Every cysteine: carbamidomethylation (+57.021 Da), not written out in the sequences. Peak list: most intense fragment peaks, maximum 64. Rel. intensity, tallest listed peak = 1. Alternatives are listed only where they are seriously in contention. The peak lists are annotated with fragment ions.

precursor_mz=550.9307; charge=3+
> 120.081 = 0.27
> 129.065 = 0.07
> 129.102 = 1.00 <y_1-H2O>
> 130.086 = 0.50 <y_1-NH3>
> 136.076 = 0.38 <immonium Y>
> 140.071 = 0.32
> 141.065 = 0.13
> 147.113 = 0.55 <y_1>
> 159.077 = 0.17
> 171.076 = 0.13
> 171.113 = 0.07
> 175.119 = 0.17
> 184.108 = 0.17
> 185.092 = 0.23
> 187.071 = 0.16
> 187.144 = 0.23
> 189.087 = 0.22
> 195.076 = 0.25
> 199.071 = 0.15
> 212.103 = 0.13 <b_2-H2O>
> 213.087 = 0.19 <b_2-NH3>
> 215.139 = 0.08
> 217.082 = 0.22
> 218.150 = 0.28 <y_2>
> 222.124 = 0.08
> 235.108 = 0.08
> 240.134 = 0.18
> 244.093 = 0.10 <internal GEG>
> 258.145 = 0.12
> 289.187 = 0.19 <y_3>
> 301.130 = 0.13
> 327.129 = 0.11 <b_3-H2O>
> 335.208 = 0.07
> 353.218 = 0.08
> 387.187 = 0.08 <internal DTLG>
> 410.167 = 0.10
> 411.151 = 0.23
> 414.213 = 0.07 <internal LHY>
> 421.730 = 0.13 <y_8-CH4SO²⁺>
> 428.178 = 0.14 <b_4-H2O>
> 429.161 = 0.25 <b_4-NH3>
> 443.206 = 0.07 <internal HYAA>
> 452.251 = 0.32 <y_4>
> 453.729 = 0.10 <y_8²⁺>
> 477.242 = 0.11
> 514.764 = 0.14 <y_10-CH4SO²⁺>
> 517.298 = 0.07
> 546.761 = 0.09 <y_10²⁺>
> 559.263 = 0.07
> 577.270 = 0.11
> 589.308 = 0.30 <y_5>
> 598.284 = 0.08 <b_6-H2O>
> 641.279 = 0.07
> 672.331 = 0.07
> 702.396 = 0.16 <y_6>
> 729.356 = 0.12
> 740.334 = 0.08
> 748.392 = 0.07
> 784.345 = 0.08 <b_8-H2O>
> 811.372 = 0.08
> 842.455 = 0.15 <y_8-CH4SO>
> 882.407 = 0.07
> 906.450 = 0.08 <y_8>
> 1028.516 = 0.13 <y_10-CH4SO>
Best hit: QTDTLGEGM(+15.99)LHYAAK
Confidence: firm, 99%
Formula: C70H111N19O25S; Error: -1.0 ppm; Share of listed intensity explained: 53%; Cleavages seen: 8 of 14; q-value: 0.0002; Organism: Treponema denticola; Precursor neutral mass: 1649.770 Da

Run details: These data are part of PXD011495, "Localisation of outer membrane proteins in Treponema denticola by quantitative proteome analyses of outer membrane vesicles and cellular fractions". Origin (species): Treponema denticola ATCC 35405. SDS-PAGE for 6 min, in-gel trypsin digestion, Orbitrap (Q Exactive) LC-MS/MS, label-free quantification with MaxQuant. Sample conditions: strain: ATCC 35405. Peptides were generated by digestion with trypsin. Recorded on Q Exactive.